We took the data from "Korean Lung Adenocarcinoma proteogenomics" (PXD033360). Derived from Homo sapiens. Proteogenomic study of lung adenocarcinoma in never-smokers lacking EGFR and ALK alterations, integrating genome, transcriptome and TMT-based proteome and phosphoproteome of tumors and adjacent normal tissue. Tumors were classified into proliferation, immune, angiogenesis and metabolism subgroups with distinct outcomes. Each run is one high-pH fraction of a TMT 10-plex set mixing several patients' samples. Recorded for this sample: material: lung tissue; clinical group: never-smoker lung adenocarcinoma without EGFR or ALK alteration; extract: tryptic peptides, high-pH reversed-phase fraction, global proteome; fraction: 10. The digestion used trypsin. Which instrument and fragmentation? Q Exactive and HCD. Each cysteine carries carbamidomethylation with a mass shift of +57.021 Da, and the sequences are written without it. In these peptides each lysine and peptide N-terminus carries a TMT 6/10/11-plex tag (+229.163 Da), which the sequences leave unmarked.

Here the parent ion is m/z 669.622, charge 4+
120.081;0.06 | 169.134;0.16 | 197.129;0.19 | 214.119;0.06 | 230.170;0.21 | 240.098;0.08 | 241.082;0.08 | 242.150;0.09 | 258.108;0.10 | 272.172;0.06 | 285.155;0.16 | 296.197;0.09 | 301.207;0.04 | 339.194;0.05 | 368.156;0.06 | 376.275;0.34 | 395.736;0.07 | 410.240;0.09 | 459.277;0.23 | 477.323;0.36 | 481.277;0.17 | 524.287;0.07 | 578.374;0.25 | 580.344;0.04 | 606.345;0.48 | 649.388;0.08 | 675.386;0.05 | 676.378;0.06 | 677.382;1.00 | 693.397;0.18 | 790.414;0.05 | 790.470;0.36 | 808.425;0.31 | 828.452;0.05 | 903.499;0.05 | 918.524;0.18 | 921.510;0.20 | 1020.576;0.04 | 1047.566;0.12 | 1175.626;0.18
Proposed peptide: ASAFALQEQPVVNAVIDDTTK - confident
Modifications: only the fixed ones; Elemental formula: C113[13C]8H197N27[15N]2O38; Theoretical neutral mass: 2674.4583 Da; Share of listed intensity explained: 93%; Bonds covered: 15 of 20; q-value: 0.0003; Measured neutral mass: 2674.459 Da; Order taken from the database: S2-A3, P10-A14
Annotated peaks: y1 +K = 376.275 | y2 +T = 477.323 | y3 +T = 578.374 | y4 +D = 693.397 | y5 +D = 808.425 | y6 +I = 921.510 | y7 +V = 1020.576 | b1 +A = 301.207 | b3 +SA = 459.277 | b4 +F = 606.345 | b5 +A = 677.382 | b6 +L = 790.470 | b7 +Q = 918.524 | b8 +E = 1047.566 | b9 +Q = 1175.626 | y4-H2O = 675.386 | y4-NH3 = 676.378 | y5-H2O = 790.414 | y6-H2O = 903.499 | a5 = 649.388 | int. PV-CO = 169.134 | int. PV = 197.129 | int. VN = 214.119 | int. QE-H2O = 240.098 | int. LQ = 242.150 | int. QE = 258.108 | int. VNA = 285.155 | int. PVV = 296.197 | int. PVVN = 410.240 | int. PVVNA = 481.277 | int. PVVNAV = 580.344 | Imm-F = 120.081 | whole tag = 230.170